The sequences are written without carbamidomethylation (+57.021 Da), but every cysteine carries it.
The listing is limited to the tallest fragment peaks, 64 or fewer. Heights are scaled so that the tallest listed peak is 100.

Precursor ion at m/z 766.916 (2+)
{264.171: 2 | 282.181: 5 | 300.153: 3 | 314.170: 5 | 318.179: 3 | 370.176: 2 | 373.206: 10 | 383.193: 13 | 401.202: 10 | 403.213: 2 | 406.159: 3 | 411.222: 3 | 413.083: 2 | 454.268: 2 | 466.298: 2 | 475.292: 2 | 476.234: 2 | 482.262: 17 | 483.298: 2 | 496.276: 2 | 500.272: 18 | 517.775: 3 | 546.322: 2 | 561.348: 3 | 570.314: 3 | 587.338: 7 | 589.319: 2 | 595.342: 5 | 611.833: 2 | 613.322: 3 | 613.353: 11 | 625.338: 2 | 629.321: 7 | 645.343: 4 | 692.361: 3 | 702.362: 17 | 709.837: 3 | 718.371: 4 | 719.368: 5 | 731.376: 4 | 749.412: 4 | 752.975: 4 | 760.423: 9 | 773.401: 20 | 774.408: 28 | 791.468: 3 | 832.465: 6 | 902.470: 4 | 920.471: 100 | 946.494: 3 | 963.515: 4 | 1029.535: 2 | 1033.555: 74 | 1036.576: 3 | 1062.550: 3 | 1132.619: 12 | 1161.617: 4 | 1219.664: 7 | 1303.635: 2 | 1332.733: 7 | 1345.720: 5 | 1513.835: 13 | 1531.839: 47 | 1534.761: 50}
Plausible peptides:
1. AELSVIFADK(hib)PEK (probable, 90%)
PTMs: hydroxyisobutyrylation on K10
Chemical formula: C70H113N15O23
Calculated monoisotopic mass: 1531.8134 Da
Share of listed intensity explained: 57%
Bond coverage: 9 of 12
Taxon: Mus musculus
Stretches of unproven order: A1-E2, P11-K13
Fragment assignments: 373.206 is y3; 587.338 is y4; 702.362 is y5; 773.401 is y6; 920.471 is y7; 1033.555 is y8; 1132.619 is y9; 1219.664 is y10; 1332.733 is y11; 314.170 is b3; 401.202 is b4; 500.272 is b5; 613.353 is b6; 760.423 is b7; 946.494 is b9; 570.314 is y4-NH3; 383.193 is b4-H2O; 482.262 is b5-H2O; 595.342 is b6-H2O

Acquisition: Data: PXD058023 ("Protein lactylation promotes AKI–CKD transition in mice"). Taxon: Mus musculus. The proteins had been digested by trypsin. Run on timsTOF Pro. Fragments with a clear isotope pattern were recalculated as singly charged ions.